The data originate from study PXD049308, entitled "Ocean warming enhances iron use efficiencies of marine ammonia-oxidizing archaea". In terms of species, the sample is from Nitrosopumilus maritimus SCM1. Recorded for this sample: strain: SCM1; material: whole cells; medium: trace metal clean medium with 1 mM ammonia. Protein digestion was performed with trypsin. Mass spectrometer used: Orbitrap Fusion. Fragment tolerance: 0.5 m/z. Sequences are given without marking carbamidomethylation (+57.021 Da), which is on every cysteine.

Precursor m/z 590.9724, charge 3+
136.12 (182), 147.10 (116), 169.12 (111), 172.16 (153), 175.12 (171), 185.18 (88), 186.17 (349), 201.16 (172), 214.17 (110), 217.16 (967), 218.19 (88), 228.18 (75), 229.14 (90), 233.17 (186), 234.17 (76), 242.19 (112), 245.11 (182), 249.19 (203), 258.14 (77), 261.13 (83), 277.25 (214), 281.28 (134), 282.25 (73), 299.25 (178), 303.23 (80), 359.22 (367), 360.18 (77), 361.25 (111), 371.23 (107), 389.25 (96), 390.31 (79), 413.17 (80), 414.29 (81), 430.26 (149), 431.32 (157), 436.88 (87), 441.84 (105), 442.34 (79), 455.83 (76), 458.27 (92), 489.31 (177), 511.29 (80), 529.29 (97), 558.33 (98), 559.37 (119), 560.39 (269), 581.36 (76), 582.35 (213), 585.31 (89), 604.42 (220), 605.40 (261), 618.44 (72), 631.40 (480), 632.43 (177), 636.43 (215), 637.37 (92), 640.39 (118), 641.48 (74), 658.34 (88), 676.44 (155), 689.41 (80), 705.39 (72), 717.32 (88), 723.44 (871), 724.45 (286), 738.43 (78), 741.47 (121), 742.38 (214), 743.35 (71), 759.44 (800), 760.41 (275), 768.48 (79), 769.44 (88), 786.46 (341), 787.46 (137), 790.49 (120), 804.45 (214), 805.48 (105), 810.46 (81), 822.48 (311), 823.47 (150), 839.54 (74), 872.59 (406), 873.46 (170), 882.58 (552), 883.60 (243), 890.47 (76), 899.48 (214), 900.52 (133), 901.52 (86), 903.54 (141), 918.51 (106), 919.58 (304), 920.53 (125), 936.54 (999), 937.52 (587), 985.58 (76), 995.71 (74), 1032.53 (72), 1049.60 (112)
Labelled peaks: 175.12 is y1; 303.23 is y2; 431.32 is y3; 560.39 is y4; 631.40 is y5; 759.44 is y6; 872.59 is y7; 436.88 is y7++; 985.58 is y8; 229.14 is b2; 458.27 is b4; 529.29 is b5; 658.34 is b6; 786.46 is b7; 899.48 is b8; 414.29 is y3-NH3; 741.47 is y6-H2O; 742.38 is y6-NH3; 511.29 is b5-H2O; 640.39 is b6-H2O; 768.48 is b7-H2O; 201.16 is a2; 430.26 is a4; 585.31 is parent-H2O+++; 632.43 is y5 isotope; 743.35 is y6-NH3 isotope; 760.41 is y6 isotope; 787.46 is b7 isotope; 873.46 is y7 isotope; 900.52 is b8 isotope
Plausible peptides:
1. VEQTAEQIIQAEQQR [very high]
Calculated mass: 1769.8908 Da
Intensity explained: 30%
Cleavages seen: 12 of 14
Protein: Uncharacterized protein (Nmar_1074, A9A4J2)
Location: 67-81
Protein's organism: Nitrosopumilus maritimus